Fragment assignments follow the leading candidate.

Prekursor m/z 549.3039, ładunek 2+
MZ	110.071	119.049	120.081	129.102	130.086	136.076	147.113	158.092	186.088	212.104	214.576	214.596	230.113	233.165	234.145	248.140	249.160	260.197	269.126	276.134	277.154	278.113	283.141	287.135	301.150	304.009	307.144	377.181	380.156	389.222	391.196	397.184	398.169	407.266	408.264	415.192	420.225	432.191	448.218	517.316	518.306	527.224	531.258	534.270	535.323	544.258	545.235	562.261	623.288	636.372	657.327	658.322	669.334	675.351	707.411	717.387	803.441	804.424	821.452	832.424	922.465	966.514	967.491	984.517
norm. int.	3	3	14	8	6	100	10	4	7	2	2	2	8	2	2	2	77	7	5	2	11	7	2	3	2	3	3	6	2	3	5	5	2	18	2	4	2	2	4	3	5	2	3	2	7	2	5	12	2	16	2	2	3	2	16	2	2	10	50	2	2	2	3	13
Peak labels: 147.11 y1, 260.20 y2, 407.27 y3, 535.32 y4, 636.37 y5, 707.41 y6, 821.45 y7, 984.52 y8, 277.15 b2, 391.20 b3, 129.10 y1-H2O, 130.09 y1-NH3, 517.32 y4-H2O, 803.44 y7-H2O, 804.42 y7-NH3, 966.51 y8-H2O, 967.49 y8-NH3, 249.16 a2, 158.09 int. NA-CO, 186.09 int. NA, 212.10 int. TQ-H2O, 230.11 int. TQ, 248.14 int. QF-CO, 269.13 int. NAT-H2O, 276.13 int. QF, 278.11 int. YN, 283.14 int. ATQ-H2O, 287.14 int. NAT, 301.15 int. ATQ, 377.18 int. TQF, 415.19 int. NATQ, 448.22 int. ATQF, 120.08 F immonium, 136.08 Y immonium
Ranked matches:
1. LYNATQFLK (secure)
Modifications: none | Chemical formula: C52H80N12O14 | Theoretical neutral mass: 1096.5917 Da | Precursor mass error: +1.4 ppm | Explained intensity: 84% | Bond coverage: 8 of 8 | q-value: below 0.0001 | Protein match: Valine--tRNA ligase (valS, A0AAI8QG67) | Location: 602-610 | Protein's organism: Helicobacter cinaedi | Measured neutral mass: 1096.593 Da | Order not fixed by the main ion series: none

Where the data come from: Sample from Helicobacter cinaedi CCUG 18818 = ATCC BAA-847. The sample: strain: ATCC BAA-847. Proteins were digested with trypsin. Instrument: Q Exactive HF.